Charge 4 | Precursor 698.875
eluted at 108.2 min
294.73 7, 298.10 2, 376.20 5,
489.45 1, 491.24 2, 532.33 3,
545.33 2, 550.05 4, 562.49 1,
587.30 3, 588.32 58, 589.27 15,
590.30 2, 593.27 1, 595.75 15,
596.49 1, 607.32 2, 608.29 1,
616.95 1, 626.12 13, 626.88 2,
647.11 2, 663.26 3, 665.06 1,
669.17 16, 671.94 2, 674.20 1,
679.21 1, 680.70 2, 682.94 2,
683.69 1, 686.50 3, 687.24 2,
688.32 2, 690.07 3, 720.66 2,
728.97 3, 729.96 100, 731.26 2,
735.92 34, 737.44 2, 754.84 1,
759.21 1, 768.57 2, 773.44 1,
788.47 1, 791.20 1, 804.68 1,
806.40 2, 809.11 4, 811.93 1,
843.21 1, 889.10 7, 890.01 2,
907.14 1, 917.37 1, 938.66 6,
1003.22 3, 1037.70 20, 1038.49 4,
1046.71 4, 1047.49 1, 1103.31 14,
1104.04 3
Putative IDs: {"[TMT6plex]-K[TMT6plex]GDILLDENC[Carbamidomethyl]C[Carbamidomethyl]VESLPDK[TMT6plex]": "99%"}
Modifications: a TMT 6/10/11-plex tag on the N-terminus, a TMT 6/10/11-plex tag on K1, carbamidomethylation on C10, carbamidomethylation on C11 and a TMT 6/10/11-plex tag on K18; Cleavages seen: 10 of 17; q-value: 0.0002; From protein: Switch-associated protein 70 (SWAP70, Q9UH65); Species: Homo sapiens
Annotation: y3 at 588.32, b14-18(2+) at 1037.70, y9(2+) at 669.17, y3 iso1 at 589.27, b15(2+) or y17(2+) at 1103.31, b11(2+) at 889.10, b12(2+) at 938.66, y1 at 376.20, b14(2+) at 1046.71, b6(2+) at 550.05, b10(2+) at 809.11, b1 at 587.30, b13(2+) at 1003.22, b9(2+) at 728.97

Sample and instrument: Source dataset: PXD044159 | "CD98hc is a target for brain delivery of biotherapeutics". The sample analysed here came from Homo sapiens. Proteins were digested with trypsin. Spectra were acquired by CID fragmentation; the instrument was Orbitrap Fusion. Expect fragment mass errors of up to 0.5 m/z.